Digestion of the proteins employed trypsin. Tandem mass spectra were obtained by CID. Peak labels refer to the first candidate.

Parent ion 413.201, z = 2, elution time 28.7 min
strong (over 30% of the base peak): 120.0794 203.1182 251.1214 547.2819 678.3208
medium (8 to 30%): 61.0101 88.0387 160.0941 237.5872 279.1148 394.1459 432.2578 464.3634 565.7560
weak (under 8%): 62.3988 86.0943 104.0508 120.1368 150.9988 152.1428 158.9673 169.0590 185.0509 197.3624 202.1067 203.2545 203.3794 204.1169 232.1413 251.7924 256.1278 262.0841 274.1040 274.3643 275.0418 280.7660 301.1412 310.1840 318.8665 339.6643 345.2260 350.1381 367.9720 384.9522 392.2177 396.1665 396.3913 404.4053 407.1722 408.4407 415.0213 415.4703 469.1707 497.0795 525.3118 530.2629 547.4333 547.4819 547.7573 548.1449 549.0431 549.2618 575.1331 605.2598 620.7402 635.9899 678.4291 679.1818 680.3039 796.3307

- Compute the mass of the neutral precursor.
  By the relation M = (m/z − 1.00728) × 2, M is 824.387 Da.

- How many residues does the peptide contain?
  Number of residues: 7.

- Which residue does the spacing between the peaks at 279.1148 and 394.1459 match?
  The separation is 115.0311, consistent with aspartate (D) at residue mass 115.0269.

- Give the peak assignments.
  345.2260 y3 +AVR
432.2578 y4 +S
547.2819 y5 +D
678.3208 y6 +M
339.6643 y6 2+
279.1148 b2 +FM
394.1459 b3 +D
530.2629 y5-NH3
251.1214 a2
274.1040 DSA internal
88.0387 D immonium
104.0508 M immonium
120.0794 F immonium

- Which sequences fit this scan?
    FMDSAVR - 0.95

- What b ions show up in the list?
  b2 and b3.

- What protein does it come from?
  Uncharacterized protein (HFX_5108, I3R9N3), residues 81 to 87.